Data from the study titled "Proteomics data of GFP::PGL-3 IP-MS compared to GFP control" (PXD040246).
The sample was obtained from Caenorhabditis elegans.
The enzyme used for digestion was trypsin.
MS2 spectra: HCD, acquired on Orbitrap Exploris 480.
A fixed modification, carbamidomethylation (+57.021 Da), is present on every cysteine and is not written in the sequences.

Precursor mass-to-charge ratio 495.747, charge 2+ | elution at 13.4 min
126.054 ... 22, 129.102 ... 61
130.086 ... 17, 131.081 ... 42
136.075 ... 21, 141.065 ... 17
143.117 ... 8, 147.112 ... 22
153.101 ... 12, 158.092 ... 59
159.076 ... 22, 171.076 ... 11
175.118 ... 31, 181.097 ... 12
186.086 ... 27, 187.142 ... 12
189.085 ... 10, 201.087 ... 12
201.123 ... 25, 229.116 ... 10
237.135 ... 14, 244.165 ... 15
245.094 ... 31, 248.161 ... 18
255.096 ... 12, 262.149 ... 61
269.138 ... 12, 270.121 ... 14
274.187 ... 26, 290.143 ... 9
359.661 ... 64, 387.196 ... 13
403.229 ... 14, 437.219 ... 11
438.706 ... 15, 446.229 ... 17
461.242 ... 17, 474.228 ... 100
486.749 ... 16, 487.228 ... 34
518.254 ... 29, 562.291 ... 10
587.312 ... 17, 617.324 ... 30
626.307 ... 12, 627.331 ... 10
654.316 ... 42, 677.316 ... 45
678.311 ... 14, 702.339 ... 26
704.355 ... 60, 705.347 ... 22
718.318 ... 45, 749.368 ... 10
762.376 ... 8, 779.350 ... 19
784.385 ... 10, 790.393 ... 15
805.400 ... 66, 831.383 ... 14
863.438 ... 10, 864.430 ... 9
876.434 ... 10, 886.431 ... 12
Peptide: NATSVDEVR
Reliability: 99%
Modifications: none | Chemical formula: C39H67N13O17 | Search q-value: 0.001 | From protein: Vinculin (deb-1, P19826) | Organism: Caenorhabditis elegans
Annotation: 175.118 y_1, 274.187 y_2, 403.229 y_3, 518.254 y_4, 617.324 y_5, 704.355 y_6, 805.400 y_7, 876.434 y_8, 186.086 b_2, 158.092 a_2, 487.228 precursor-NH3++